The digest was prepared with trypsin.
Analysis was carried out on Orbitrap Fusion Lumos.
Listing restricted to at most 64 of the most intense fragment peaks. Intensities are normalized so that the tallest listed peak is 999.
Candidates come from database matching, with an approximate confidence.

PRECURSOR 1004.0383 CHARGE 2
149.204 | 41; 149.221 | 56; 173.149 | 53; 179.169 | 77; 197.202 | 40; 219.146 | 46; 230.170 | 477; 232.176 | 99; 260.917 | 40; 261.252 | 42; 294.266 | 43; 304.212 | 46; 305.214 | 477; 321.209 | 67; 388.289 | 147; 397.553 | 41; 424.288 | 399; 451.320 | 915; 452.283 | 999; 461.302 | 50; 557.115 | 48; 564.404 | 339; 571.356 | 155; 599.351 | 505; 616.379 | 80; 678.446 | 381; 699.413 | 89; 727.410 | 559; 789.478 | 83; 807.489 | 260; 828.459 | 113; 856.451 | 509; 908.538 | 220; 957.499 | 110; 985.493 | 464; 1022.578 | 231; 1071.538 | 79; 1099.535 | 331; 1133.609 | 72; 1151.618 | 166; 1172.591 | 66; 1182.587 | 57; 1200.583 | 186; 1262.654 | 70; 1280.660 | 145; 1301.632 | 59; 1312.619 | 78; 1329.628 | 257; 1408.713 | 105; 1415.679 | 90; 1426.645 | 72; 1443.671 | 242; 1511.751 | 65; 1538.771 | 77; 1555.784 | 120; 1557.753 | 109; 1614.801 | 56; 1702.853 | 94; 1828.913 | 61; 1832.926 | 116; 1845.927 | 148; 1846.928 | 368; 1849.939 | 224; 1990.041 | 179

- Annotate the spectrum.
  y1 +K(tmtpro) (451.320), y2 +L (564.404), y3 +N (678.446), y4 +E (807.489), y5 +T (908.538), y6 +N (1022.578), y7 +E (1151.618), y8 +E (1280.660), y9 +Q (1408.713), y10 +F (1555.784), b1 +(tmtpro)-F (452.283), b2 +F (599.351), b3 +Q (727.410), b4 +E (856.451), b5 +E (985.493), b6 +N (1099.535), b7 +T (1200.583), b8 +E (1329.628), b9 +N (1443.671), y4-H2O (789.478), y7-H2O (1133.609), y8-H2O (1262.654), b9-NH3 (1426.645), a1 (424.288), a2 (571.356), a3 (699.413), a4 (828.459), a5 (957.499), a6 (1071.538), a7 (1172.591), a8 (1301.632), a9 (1415.679), intact tag (305.214)

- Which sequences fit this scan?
  (tmtpro)-FFQEENTENLK(tmtpro) (prob. 99%)

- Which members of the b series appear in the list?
  b1, b2, b3, b4, b5, b6, b7, b8 and b9.